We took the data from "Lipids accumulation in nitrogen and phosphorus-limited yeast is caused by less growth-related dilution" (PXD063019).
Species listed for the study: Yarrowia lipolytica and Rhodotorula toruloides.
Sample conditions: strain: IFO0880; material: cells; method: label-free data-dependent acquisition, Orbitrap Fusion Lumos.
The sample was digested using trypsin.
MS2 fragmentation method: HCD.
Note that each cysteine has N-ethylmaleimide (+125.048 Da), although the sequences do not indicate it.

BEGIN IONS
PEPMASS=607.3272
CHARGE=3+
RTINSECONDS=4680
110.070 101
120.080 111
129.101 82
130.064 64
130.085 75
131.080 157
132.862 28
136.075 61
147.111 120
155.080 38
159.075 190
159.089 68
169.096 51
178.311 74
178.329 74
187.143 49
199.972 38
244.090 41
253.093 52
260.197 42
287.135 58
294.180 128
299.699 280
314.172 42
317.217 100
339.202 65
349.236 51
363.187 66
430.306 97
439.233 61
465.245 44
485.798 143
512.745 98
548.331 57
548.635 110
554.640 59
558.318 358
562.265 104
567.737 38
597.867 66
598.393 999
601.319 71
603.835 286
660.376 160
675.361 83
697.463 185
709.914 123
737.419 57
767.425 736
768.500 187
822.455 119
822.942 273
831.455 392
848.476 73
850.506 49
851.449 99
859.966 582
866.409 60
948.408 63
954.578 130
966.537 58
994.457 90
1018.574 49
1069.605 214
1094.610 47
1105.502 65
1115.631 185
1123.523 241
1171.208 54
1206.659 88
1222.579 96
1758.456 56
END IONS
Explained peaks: 110.070 is immonium H, 129.101 is y1-H2O, 130.085 is y1-NH3, 131.080 is a2, 147.111 is y1, 159.075 is b2, 159.089 is immonium W, 169.096 is PA internal, 253.093 is HD internal, 260.197 is y2, 287.135 is b3, 299.699 is y6++, 317.217 is y3, 339.202 is AVPA internal, 349.236 is y7++, 430.306 is y4, 465.245 is DVIH internal, 554.640 is y15+++, 562.265 is b10++, 598.393 is y6, 601.319 is prec-H2O+++, 603.835 is y11++, 660.376 is y12++, 697.463 is y7, 709.914 is y13++, 767.425 is y14++, 768.500 is y8, 822.455 is y15-H2O++, 822.942 is y15-NH3++, 831.455 is y15++, 851.449 is y16-NH3++, 859.966 is y16++, 866.409 is b8, 954.578 is y9, 1069.605 is y10, 1105.502 is b10-H2O, 1123.523 is b10, 1206.659 is y11, 1222.579 is b11
Match: TGQDVIHDWAVPALGLK 99%
PTMs: none
Calculated mass: 1818.9628 Da
Error: -1.7 ppm
Share of listed intensity explained: 73%
Bonds covered: 15 of 16
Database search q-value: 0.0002
Precursor neutral mass: 1818.960 Da
Specificity: one end was not made by the enzyme